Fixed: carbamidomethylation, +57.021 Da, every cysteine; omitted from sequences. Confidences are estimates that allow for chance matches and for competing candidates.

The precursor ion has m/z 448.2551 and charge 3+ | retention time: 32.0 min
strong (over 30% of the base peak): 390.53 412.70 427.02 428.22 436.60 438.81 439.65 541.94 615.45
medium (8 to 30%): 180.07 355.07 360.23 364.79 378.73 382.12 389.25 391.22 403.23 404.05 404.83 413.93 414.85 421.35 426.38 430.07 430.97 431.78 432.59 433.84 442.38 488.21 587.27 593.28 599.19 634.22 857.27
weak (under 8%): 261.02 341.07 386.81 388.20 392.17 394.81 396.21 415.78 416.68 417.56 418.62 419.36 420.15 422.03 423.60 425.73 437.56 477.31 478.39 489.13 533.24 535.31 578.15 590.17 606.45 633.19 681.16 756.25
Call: LM(+15.99)ERPIVVANGK (prob. 0.99)
PTMs: oxidation on M2
Theoretical neutral mass: 1341.7439 Da
Precursor mass error: -0.3 ppm
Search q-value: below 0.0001
Protein match: Uncharacterized protein YfgD (yfgD, P76569)
Protein positions: 93-104
Organism: Escherichia coli
What each peak is: 261.02 is b2, 378.73 is b6^2, 389.25 is y4, 442.38 is parent-H2O^3, 477.31 is y9^2, 488.21 is y5, 489.13 is y5 13C, 541.94 is y10^2, 587.27 is y6, 599.19 is b11^2, 615.45 is y11^2, 756.25 is b6

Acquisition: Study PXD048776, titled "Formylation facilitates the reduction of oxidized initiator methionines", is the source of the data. The sample was sourced from Escherichia coli. Digested with trypsin. MS2 fragmentation method: CID. Expect fragment mass errors of up to 0.5 m/z.